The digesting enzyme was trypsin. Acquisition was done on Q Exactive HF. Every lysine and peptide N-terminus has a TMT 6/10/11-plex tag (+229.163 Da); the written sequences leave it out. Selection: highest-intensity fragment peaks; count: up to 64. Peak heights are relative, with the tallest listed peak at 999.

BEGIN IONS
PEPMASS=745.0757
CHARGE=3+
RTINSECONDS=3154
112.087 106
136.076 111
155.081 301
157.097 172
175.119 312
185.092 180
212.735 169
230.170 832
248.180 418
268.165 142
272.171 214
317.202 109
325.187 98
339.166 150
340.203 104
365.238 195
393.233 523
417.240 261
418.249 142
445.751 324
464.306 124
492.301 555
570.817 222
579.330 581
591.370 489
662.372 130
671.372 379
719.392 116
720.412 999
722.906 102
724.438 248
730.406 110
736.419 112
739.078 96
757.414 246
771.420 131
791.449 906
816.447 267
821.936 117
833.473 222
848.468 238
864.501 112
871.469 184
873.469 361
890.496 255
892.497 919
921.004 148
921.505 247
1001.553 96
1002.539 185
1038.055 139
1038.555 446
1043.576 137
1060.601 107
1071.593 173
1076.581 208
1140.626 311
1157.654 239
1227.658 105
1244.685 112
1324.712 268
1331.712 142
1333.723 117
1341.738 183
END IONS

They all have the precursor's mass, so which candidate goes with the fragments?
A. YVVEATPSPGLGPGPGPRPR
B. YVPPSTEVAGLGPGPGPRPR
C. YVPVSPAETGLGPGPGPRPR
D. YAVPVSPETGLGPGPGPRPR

A. Matched b and y ions stand at 25 for A, 13 for B, 13 for C and 11 for D.

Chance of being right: 99%
Ions assigned: b4 at 720.412 | b6 at 892.497 | b5 at 791.449 | whole tag at 230.170 | y12(2+) at 579.330 | b2 at 492.301 | b1 at 393.233 | b3 at 591.370 | y14(2+) at 671.372 | y9-17 at 873.469 | y9(2+) at 445.751 | y1 at 175.119 | y12-17 at 1140.626 | PG internal at 155.081 | y14-17 at 1324.712 | y8-17 at 816.447 | y8(2+) at 417.240 | y9 at 890.496 | y19(2+)+i at 921.505 | y16(2+) at 757.414 | y12 at 1157.654 | y12-17(2+) at 570.817 | y8 at 833.473 | y2 at 272.171 | b8 at 1076.581 | a1 at 365.238 | y18(2+) at 871.469 | y14 at 1341.738 | PS internal at 185.092 | PS-28 internal at 157.097 | PSPG internal at 339.166 | y19(2+) at 921.004 | PGL internal at 268.165 | y11-17 at 1043.576 | y6-17 at 662.372 | a2 at 464.306 | y17(2+) at 821.936 | y7-17 at 719.392 | y13 at 1244.685 | y7 at 736.419 | a6 at 864.501 | imm Y at 136.076 | y11 at 1060.601 | imm R-17 at 112.087 | y13-17 at 1227.658 | y6(2+) at 340.203 | PGLG internal at 325.187 | precursor-18(3+) at 739.078